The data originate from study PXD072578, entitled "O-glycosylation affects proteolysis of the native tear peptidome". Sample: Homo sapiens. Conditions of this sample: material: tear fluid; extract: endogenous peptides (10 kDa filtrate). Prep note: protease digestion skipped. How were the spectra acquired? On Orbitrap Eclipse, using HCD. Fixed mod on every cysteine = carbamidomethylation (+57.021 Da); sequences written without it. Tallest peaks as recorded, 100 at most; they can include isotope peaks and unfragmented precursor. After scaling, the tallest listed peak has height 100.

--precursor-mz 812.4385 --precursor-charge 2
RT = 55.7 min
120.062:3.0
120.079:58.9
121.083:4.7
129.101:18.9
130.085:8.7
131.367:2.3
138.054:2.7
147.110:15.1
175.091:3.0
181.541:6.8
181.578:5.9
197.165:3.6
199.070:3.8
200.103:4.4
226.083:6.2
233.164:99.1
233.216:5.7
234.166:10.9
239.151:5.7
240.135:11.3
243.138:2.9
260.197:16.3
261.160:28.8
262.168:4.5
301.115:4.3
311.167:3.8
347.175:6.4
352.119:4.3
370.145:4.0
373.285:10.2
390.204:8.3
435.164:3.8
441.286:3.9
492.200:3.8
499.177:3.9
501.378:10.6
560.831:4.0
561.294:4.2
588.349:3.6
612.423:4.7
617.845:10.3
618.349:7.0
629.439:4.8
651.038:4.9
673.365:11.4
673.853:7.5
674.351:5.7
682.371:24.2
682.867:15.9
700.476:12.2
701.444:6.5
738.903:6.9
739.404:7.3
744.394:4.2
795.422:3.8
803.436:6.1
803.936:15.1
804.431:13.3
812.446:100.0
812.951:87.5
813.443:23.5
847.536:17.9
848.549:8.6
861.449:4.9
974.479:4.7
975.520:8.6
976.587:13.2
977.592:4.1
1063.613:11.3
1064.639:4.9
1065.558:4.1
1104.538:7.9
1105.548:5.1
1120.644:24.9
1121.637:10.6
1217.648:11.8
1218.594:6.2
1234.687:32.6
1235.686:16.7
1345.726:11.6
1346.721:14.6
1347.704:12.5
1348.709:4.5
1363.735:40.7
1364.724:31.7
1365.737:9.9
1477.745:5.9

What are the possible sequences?
- FIENGSEFAQKLLK: 0.99

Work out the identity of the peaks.
120.079 is imm(F) | 121.083 is imm(F) isotope | 130.085 is y1-NH3 | 147.110 is y1 | 200.103 is int AQ | 233.164 is a2 | 234.166 is a2 isotope | 260.197 is y2 | 261.160 is b2 | 301.115 is int ENG | 347.175 is int FAQ | 373.285 is y3 | 390.204 is b3 | 441.286 is int AQKL | 501.378 is y4 | 560.831 is y10 2+ | 612.423 is y5-NH3 | 617.845 is y11 2+ | 618.349 is y11 2+ isotope | 629.439 is y5 | 673.365 is y12-H2O 2+ | 673.853 is b12-H2O 2+ | 674.351 is b12-H2O 2+ isotope | 682.371 is y12 2+ | 682.867 is y12 2+ isotope | 700.476 is y6 | 738.903 is y13 2+ | 739.404 is b13 2+ | 803.436 is precursor-H2O 2+ | 803.936 is precursor-NH3 2+ | 804.431 is precursor-NH3 2+ isotope | 812.446 is precursor 2+ | 812.951 is precursor 2+ isotope | 847.536 is y7 | 976.587 is y8 | 977.592 is y8 isotope | 1063.613 is y9 | 1120.644 is y10 | 1121.637 is y10 isotope | 1217.648 is y11-NH3 | 1234.687 is y11 | 1235.686 is y11 isotope | 1345.726 is y12-H2O | 1346.721 is y12-NH3 | 1363.735 is y12 | 1477.745 is b13

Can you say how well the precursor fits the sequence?
Taking 812.4407 as the calculated m/z, the error equals -2.7 ppm.

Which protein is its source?
Extracellular glycoprotein lacritin (LACRT, Q9GZZ8), residues 116 to 129.

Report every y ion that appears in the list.
y1, y2, y3, y4, y5, y6, y7, y8, y9, y10, y11, y12 and y13.